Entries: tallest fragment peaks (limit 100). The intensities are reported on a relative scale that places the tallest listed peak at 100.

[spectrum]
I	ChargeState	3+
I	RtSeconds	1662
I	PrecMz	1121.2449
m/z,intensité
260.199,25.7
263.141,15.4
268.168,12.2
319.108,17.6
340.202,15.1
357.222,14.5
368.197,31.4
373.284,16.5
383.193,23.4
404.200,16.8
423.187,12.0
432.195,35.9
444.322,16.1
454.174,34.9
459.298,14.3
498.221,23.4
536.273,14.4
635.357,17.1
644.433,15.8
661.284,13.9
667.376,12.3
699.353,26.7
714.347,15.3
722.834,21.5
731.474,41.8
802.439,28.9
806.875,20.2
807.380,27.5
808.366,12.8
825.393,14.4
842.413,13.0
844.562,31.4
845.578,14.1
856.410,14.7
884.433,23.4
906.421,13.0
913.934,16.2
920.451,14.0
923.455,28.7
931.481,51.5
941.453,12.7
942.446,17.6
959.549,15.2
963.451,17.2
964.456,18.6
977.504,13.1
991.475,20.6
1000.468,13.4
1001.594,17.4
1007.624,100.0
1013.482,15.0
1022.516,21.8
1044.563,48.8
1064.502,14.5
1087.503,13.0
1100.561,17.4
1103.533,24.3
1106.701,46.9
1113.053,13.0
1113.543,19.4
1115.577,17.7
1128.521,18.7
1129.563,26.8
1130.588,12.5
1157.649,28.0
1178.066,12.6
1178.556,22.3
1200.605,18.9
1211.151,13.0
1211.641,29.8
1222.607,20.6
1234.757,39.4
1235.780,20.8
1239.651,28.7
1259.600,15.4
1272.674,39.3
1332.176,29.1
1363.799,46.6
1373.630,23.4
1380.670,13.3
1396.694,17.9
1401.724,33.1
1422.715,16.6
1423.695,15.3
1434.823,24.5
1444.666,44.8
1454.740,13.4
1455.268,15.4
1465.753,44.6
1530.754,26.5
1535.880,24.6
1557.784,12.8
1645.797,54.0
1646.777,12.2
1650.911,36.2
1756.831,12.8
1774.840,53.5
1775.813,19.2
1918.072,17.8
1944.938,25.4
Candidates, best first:
1. LGGGM(+15.99)PGLGQGPPTDAPAVDTAEQVYISSLALLK + a sodium ion in place of a proton (+21.982 Da) (site open) | fairly confident
Protein match: 26S proteasome non-ATPase regulatory subunit 14 (PSMD14, O00487)
Location: 7-40
Protein's organism: Homo sapiens
Fragment matches: y9 (1007.624) | y10 (1106.701) | y12 (1363.799) | b16 (1444.666) | y29++ (1465.753) | y7 (731.474) | y11 (1234.757) | y15 (1650.911) | b5 (432.195) | b5-CH4SO (368.197) | y8 (844.562) | y26++ (1332.176) | b11-H2O (923.455) | y24++ (1239.651) | b8 (699.353) | y30-NH3++ (1530.754) | y2 (260.199) | y14 (1535.880) | y13 (1434.823) | internal PAVD (383.193) | b10 (884.433) | b15 (1373.630) | y18 (1918.072) | precursor-NH3+++ (1115.577) | internal GGGM(+15.99) (319.108) | b8-CH4SO (635.357) | a5 (404.200) | y3 (373.284) | y4 (444.322) | y6 (644.433) | y18++ (959.549) | b16-CH4SO (1380.670) | y23++ (1211.151) | b11 (941.453) | internal PGL (268.168)

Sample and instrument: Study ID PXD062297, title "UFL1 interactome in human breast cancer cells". Sample: Homo sapiens. The protein sample was treated with trypsin for digestion. Tandem mass spectra were obtained on Q Exactive by means of HCD fragmentation.